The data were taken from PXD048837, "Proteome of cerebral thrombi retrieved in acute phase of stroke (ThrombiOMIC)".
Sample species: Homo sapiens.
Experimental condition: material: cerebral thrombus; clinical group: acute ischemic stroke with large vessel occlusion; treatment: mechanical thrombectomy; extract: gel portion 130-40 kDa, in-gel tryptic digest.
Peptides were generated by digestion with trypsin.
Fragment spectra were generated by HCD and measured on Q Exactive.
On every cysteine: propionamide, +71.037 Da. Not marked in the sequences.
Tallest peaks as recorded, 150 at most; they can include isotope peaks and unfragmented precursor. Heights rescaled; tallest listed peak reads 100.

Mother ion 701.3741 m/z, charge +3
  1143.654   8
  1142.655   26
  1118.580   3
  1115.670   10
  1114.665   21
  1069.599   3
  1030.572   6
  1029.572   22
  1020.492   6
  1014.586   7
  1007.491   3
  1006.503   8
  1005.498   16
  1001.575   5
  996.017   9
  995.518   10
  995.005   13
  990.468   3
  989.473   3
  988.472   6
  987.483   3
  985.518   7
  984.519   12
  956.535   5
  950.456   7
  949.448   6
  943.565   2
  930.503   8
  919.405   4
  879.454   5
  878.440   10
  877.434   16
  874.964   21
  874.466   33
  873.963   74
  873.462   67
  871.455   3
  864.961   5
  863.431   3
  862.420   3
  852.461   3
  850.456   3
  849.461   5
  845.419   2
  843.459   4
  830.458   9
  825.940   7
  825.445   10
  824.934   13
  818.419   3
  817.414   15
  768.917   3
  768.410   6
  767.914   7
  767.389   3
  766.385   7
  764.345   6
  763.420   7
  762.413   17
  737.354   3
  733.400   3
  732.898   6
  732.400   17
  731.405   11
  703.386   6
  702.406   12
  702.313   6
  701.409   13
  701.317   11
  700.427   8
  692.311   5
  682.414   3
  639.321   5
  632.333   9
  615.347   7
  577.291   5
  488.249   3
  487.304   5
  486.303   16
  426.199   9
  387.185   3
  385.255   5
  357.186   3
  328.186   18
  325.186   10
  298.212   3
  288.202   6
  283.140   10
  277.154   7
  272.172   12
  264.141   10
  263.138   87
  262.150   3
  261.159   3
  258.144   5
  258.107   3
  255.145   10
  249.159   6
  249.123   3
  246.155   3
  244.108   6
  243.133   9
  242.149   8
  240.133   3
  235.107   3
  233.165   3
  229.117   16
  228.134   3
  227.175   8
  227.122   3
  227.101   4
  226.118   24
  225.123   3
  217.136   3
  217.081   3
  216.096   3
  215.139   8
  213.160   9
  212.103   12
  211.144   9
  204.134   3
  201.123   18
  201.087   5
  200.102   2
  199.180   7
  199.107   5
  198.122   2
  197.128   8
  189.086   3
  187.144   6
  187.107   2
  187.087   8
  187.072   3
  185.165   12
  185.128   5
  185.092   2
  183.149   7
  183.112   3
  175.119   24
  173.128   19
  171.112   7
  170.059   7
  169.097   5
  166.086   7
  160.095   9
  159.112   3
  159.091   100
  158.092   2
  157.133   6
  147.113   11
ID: unidentified
Observed mass: 2101.100 Da